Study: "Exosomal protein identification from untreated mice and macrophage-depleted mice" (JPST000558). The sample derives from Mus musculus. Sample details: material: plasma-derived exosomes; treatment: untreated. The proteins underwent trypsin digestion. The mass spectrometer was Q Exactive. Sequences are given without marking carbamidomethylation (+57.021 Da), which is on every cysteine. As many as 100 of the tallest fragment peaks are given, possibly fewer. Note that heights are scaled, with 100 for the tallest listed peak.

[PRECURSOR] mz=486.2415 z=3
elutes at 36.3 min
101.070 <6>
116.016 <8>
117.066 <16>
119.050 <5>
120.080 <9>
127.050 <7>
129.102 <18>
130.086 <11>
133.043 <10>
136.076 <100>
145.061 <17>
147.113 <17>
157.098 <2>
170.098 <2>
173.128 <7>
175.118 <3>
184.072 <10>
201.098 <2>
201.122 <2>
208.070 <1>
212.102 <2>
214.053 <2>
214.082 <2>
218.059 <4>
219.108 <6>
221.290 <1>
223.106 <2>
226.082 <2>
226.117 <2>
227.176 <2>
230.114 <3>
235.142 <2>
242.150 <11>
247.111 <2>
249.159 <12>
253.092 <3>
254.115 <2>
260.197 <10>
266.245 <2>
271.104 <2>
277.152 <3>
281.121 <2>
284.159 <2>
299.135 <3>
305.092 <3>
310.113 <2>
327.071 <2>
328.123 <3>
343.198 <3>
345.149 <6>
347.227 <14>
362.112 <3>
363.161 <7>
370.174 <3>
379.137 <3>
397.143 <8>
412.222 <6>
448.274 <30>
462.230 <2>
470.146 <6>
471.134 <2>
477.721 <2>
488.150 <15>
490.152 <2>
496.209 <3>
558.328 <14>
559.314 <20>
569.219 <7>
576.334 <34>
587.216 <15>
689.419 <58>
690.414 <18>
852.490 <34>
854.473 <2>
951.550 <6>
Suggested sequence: GSGSGCVYLQTSLK
Certainty: 0.99
Mods: only the fixed ones
Molecular formula: C61H101N17O22S
Error: -0.1 ppm
Protein: Pregnancy zone protein (Pzp, Q61838)
Location: 1334-1347
Taxon: Mus musculus
Neutral mass: 1455.703 Da
Peak identities:
imm Q: 101.070
a2+: 117.066
b2-H2O+: 127.050
y1-H2O+: 129.102
y1-NH3+: 130.086
imm C(cam): 133.043
imm Y: 136.076
b2+: 145.061
y1+: 147.113
int(SL-CO): 173.128
b3-H2O+: 184.072
int(SL): 201.122
int(QT-H2O): 212.102
int(GC): 218.059
int(QT): 230.114
int(LQ): 242.150
int(YL-CO): 249.159
y2+: 260.197
b4-H2O+: 271.104
int(YL): 277.152
int(SGC): 305.092
b5-H2O+: 328.123
int(LQT): 343.198
y3+: 347.227
int(GSGC): 362.112
y4+: 448.274
b6-H2O+: 488.150
y5-H2O+: 558.328
y5-NH3+: 559.314
y5+: 576.334
b7-H2O+: 587.216
y6+: 689.419
y7+: 852.490
y8+: 951.550